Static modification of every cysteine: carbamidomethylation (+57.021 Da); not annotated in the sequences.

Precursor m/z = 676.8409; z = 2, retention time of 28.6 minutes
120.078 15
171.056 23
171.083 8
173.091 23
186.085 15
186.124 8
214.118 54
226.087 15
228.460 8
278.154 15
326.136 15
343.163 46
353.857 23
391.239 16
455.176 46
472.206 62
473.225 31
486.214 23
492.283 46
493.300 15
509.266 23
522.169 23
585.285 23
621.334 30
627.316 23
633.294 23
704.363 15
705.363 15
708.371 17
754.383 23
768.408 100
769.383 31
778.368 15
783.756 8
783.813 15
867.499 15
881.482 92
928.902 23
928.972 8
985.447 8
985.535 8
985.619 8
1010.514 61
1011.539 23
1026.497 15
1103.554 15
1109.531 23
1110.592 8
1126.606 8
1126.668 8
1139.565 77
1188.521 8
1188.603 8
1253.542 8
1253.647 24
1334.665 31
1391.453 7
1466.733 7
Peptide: VNEEIFETIMK (high, 99%)
Mass error: -1.6 ppm; Matched intensity: 52%; Bond coverage: 9 of 10; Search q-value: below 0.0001; Neutral mass: 1351.667 Da; Residues the ladder does not order: M10-K11
Peak identities:
120.078 15 ?
171.056 23 ?
171.083 8 ?
173.091 23 ?
186.085 15 ?
186.124 8 a2
214.118 54 b2
226.087 15 ?
228.460 8 ?
278.154 15 y2
326.136 15 b3-NH3
343.163 46 b3
353.857 23 ?
391.239 16 y3
455.176 46 b4-NH3
472.206 62 b4
473.225 31 ?
486.214 23 ?
492.283 46 y4
493.300 15 ?
509.266 23 ?
522.169 23 ?
585.285 23 b5
621.334 30 y5
627.316 23 y10(2+)
633.294 23 ?
704.363 15 ?
705.363 15 ?
708.371 17 ?
754.383 23 ?
768.408 100 y6
769.383 31 ?
778.368 15 ?
783.756 8 ?
783.813 15 ?
867.499 15 ?
881.482 92 y7
928.902 23 ?
928.972 8 ?
985.447 8 ?
985.535 8 ?
985.619 8 ?
1010.514 61 y8
1011.539 23 ?
1026.497 15 ?
1103.554 15 ?
1109.531 23 ?
1110.592 8 ?
1126.606 8 ?
1126.668 8 ?
1139.565 77 y9
1188.521 8 ?
1188.603 8 ?
1253.542 8 ?
1253.647 24 ?
1334.665 31 ?
1391.453 7 ?
1466.733 7 ?

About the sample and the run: Cells lysed, protein cleaned on 1D SDS-PAGE gel, trypsin digestion; nanoLC C18, 45 min gradient, TripleTOF 6600plus in SWATH mode, spectral library from gel slices. The sample: organism: Schwanniomyces etchellsii; strain: CECT 11406; material: yeast cells. The proteins had been digested by trypsin. For these measurements the instrument was TripleTOF 6600+.